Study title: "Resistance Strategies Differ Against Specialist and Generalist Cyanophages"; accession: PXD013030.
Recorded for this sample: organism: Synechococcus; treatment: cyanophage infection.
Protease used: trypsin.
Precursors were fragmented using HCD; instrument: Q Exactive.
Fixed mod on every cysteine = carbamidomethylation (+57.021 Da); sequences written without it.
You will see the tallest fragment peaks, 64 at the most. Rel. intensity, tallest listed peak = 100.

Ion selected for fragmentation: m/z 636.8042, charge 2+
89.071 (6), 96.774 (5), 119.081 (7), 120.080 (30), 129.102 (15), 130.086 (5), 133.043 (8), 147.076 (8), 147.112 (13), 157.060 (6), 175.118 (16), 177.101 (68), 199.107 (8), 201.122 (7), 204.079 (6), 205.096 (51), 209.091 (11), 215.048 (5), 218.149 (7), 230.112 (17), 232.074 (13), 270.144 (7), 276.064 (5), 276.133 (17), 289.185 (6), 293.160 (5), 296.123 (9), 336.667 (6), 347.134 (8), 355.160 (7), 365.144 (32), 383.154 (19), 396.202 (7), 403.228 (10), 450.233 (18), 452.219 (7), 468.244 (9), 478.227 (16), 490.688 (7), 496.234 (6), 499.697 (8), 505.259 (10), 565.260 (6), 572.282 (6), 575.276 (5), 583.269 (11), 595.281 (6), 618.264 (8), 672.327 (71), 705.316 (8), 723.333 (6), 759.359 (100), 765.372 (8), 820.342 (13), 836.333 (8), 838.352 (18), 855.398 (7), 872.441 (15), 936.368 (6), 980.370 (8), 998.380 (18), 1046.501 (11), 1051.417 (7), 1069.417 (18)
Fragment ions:
175.118: y1
403.228: y3
575.276: y5
672.327: y6
336.667: y6^2
759.359: y7
872.441: y8
1046.501: y10
572.282: y11^2
209.091: b2-H2O
296.123: b3-H2O
383.154: b4-H2O
496.234: b5-H2O
583.269: b6-H2O
199.107: a2
Best match: EPSSISPGDVER (confident)
Modified residues: none; Formula: C52H85N15O22; Calculated monoisotopic mass: 1271.5994 Da; Precursor mass error: -4.3 ppm; Order not shown by the fragments: G8-D9, V10-E11